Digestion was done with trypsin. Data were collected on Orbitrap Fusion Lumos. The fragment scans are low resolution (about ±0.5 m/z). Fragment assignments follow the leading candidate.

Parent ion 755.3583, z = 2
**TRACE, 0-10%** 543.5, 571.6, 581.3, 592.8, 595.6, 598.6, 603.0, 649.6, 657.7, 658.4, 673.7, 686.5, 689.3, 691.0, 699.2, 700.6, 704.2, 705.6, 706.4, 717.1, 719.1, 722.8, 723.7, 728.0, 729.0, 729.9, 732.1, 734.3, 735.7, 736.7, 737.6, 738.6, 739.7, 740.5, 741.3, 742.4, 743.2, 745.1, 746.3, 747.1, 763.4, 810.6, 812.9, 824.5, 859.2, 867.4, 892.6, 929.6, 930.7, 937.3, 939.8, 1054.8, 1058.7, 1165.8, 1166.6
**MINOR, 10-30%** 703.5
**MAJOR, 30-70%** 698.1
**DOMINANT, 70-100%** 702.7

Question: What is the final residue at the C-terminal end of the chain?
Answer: K (lysine).

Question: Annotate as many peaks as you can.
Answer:
  698.1 y12 2+
  746.3 parent-H2O 2+

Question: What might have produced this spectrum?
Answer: DPNEDKTDYTIAK (99%)

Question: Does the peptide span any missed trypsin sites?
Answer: 1, located after K6.